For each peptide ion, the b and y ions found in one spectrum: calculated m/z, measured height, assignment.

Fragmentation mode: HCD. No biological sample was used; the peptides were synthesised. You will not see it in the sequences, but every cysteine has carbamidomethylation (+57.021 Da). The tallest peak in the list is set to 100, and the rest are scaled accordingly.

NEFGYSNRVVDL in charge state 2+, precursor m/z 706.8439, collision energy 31
132.102 [8%] <y1>
244.093 [100%] <b2>
247.129 [37%] <y2>
346.197 [4%] <y3>
391.161 [42%] <b3>
448.183 [9%] <b4>
484.715 [10%] <b8 2+>
534.249 [3%] <b9 2+>
585.301 [4%] <y10 2+>
601.367 [4%] <y5>
611.246 [3%] <b5>
715.410 [12%] <y6>
802.442 [46%] <y7>
965.505 [24%] <y8>
968.422 [6%] <b8>
1022.527 [84%] <y9>
1067.490 [9%] <b9>
1166.559 [11%] <b10>
1169.595 [66%] <y10>
1281.586 [3%] <b11>

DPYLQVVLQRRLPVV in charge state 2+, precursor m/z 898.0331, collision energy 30
314.207 [2%] <y3>
376.150 [3%] <b3>
489.234 [2%] <b4>
617.293 [1%] <b5>
684.891 [2%] <b11 2+>
716.361 [1%] <b6>
741.433 [1%] <b12 2+>
791.993 [2%] <y13 2+>
840.520 [100%] <y14 2+>

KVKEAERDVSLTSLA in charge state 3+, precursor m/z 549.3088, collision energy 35
203.139 [57%] <y2>
228.171 [17%] <b2>
290.171 [4%] <y3>
356.266 [6%] <b3>
478.762 [11%] <b8 2+>
485.308 [2%] <b4>
528.296 [26%] <b9 2+>
571.812 [100%] <b10 2+>
628.354 [70%] <b11 2+>
678.878 [47%] <b12 2+>
685.388 [2%] <b6>
722.394 [81%] <b13 2+>
778.936 [6%] <b14 2+>

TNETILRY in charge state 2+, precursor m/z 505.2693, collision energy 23
182.081 [85%] <y1>
216.098 [59%] <b2>
338.182 [26%] <y2>
345.140 [26%] <b3>
414.732 [22%] <b7 2+>
446.188 [11%] <b4>
451.266 [41%] <y3>
454.745 [7%] <y7 2+>
564.350 [48%] <y4>
665.398 [63%] <y5>
794.441 [100%] <y6>
828.457 [52%] <b7>
908.484 [7%] <y7>

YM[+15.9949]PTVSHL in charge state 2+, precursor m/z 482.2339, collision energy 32
132.102 [6%] <y1>
269.161 [43%] <y2>
311.106 [11%] <b2>
327.184 [12%] <y6 2+>
356.193 [35%] <y3>
400.702 [3%] <y7 2+>
455.261 [14%] <y4>
556.309 [12%] <y5>
653.362 [100%] <y6>
800.397 [2%] <y7>